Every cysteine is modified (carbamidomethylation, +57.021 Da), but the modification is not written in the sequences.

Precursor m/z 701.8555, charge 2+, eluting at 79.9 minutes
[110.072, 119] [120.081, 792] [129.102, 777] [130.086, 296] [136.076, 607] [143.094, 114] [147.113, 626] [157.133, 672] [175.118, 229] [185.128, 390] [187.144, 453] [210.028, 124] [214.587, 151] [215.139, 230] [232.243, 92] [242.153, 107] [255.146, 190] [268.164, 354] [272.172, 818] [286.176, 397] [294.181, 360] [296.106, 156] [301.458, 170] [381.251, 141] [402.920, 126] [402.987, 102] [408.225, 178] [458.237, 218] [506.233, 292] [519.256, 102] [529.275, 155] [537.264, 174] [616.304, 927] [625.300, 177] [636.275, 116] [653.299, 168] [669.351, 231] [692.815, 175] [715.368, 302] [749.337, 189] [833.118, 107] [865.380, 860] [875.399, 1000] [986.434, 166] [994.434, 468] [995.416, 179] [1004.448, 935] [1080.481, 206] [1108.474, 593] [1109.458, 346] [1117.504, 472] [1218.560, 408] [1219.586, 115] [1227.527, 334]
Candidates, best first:
1. AITLECVSAGEPR, near certain
PTMs: only the fixed ones | Elemental formula: C58H99N17O21S | Calculated monoisotopic mass: 1401.6922 Da | Error: +3.0 ppm | Explained intensity: 44% | Observed mass: 1401.696 Da | Order taken from the database: A1-I2, G10-E11
What each peak is:
m/z 157.133: a2
m/z 175.118: y1
m/z 185.128: b2
m/z 187.144: int. IT-CO
m/z 215.139: int. IT
m/z 255.146: y2-NH3
m/z 268.164: b3-H2O
m/z 272.172: y2
m/z 286.176: b3
m/z 381.251: b4-H2O
m/z 458.237: y4
m/z 529.275: y5
m/z 616.304: y6
m/z 715.368: y7
m/z 875.399: y8
m/z 986.434: y9-H2O
m/z 1004.448: y9
m/z 1218.560: y11

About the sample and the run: The sample derives from Sus scrofa domesticus. Enzyme: trypsin. Mass spectrometer Q Exactive HF, fragmentation HCD.